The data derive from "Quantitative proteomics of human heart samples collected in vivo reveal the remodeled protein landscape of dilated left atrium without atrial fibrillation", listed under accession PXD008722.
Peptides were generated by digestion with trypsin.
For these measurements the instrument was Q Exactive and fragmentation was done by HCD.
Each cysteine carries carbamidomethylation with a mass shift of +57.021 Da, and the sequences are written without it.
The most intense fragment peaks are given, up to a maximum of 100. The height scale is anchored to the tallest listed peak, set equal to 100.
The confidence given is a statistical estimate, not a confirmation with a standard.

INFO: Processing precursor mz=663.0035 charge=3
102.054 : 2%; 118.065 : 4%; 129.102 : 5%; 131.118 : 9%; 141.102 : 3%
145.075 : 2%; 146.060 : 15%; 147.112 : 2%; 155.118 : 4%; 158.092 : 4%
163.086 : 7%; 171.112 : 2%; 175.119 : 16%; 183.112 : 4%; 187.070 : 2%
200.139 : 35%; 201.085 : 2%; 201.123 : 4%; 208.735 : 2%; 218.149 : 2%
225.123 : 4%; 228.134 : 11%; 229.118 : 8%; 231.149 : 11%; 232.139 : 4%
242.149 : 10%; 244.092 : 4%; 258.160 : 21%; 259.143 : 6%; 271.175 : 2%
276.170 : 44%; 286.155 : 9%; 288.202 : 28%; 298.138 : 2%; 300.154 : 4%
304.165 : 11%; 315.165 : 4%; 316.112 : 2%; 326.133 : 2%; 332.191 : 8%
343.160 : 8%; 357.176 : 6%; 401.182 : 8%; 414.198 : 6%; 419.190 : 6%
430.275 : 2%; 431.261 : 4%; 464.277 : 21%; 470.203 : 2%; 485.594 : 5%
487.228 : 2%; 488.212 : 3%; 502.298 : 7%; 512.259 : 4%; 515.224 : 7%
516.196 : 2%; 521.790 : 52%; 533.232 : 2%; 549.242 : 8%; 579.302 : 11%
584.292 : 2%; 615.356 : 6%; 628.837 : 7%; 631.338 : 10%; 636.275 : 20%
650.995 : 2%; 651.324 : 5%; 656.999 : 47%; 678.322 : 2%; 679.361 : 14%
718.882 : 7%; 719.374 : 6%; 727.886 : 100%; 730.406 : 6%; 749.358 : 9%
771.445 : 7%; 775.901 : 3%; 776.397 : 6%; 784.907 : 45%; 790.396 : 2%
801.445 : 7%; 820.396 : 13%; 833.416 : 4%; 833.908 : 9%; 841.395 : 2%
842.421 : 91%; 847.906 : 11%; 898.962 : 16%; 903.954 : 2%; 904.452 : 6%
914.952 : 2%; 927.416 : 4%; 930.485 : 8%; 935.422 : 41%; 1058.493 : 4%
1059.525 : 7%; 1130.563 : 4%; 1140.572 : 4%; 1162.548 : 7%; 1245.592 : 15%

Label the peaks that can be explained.
y1-NH3 = 158.092, a1 = 163.086, y1 = 175.119, int(TV-H2O) = 183.112, int(TV) = 201.123, int(ID) = 229.118, y2-NH3 = 271.175, a2 = 276.170, b2-H2O = 286.155, y2 = 288.202, b2 = 304.165, int(IDN) = 343.160, b3-H2O = 401.182, b3 = 419.190, y4 = 430.275, y9++ = 464.277, b4-H2O = 515.224, y10++ = 521.790, b4 = 533.232, y11++ = 579.302, y6 = 615.356, y12++ = 628.837, precursor-H2O+++ = 656.999, y13++ = 679.361, y14-H2O++ = 718.882, y14-NH3++ = 719.374, y14++ = 727.886, y8 = 771.445, y15-H2O++ = 775.901, y15-NH3++ = 776.397, y15++ = 784.907, y16-H2O++ = 833.416, y16-NH3++ = 833.908, b16-H2O++ = 841.395, y16++ = 842.421, y17++ = 898.962, b8-H2O = 927.416, y11-NH3 = 1140.572

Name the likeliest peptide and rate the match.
{"W[+3.9949]IDNPTVDDRGVGQAAIR": 0.90}

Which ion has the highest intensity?
m/z: 727.886 | Ion: y14++ | Description: the last 14 residues (PTVDDRGVGQAAIR), charge 2+

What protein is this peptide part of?
Vinculin (VCL, P18206), residues 503 to 520.

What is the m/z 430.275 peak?
Assignment for m/z 430.275: y4, i.e. the last 4 residues (AAIR), charge 1+.